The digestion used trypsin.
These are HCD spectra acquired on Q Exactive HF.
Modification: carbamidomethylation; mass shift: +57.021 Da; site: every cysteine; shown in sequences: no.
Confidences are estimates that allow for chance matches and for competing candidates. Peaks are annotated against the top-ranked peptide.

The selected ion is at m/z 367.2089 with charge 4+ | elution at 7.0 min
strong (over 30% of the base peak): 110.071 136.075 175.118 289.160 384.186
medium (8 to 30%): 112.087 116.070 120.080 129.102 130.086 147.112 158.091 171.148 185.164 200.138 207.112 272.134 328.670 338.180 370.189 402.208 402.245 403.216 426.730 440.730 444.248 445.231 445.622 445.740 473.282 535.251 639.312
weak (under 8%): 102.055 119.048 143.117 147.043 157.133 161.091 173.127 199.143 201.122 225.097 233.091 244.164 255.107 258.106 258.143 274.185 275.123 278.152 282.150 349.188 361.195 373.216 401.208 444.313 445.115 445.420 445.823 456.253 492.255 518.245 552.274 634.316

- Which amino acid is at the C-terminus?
  R = arginine.

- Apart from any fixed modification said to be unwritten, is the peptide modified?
  Nope.

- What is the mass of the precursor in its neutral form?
  1464.806 Da, where the mass equals 4 times (m/z − 1.00728).

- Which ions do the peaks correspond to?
  m/z 175.118: y1
m/z 289.160: y2
m/z 402.245: y3
m/z 473.282: y4
m/z 639.312: b5
m/z 384.186: b6^2+
m/z 440.730: b7^2+
m/z 158.091: y1-NH3
m/z 272.134: y2-NH3
m/z 456.253: y4-NH3
m/z 200.138: a2
m/z 110.071: imm H
m/z 112.087: imm R-NH3

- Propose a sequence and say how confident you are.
  NIHHHQILAINR
Confidence: secure, 99%

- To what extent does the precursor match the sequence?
  Calc. m/z 367.2088, error +0.2 ppm.

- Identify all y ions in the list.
  y1, y2, y3 and y4.